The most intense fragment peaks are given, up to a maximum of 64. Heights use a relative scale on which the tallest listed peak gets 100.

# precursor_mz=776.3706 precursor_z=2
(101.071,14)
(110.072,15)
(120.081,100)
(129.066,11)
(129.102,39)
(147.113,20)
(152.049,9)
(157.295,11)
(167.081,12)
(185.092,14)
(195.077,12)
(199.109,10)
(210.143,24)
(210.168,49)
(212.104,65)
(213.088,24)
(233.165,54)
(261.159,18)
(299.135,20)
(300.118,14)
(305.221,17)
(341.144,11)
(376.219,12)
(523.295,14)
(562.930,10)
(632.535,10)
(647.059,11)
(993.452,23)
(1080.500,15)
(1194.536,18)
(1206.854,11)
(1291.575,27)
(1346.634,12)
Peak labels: 147.113 y1 | 376.219 y3 | 523.295 y4 | 993.452 y8 | 1080.500 y9 | 1194.536 y10 | 1291.575 y11 | 261.159 b2 | 129.102 y1-H2O | 233.165 a2 | 167.081 internal-SP-H2O | 185.092 internal-SP | 212.104 internal-PN | 299.135 internal-PNS | 101.071 imm. Q | 120.081 imm. F
Ranking: {"IFPNSPEEN[Deamidated]FTQK": "95%"}
Explained intensity: 64%
Bond coverage: 7 of 12
Source protein: Large ribosomal subunit protein uL4 (rplD, Q0K620)
Residues the ladder does not order: I1-F2, P6-N9, T11-Q12

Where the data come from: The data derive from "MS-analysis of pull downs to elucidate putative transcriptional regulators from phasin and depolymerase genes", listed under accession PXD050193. Organism: Cupriavidus necator H16. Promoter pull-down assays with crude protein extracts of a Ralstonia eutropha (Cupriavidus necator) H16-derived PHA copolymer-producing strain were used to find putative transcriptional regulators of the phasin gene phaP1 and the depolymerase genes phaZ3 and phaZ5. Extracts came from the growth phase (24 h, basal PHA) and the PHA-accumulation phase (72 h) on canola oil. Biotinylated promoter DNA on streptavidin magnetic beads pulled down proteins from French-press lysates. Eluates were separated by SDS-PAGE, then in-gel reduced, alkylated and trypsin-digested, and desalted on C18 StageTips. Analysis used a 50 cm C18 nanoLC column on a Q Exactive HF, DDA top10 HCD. Conditions of this sample: strain: Re2058/pCB113 (derived from H16); material: promoter pull-down eluate from crude protein extract; medium: mineral salts medium with canola oil and urea; treatment: promoter DNA pull-down. Proteins were proteolysed with trypsin. Data acquired on Q Exactive HF. Charge deconvolution was applied to those fragments whose charge was readable.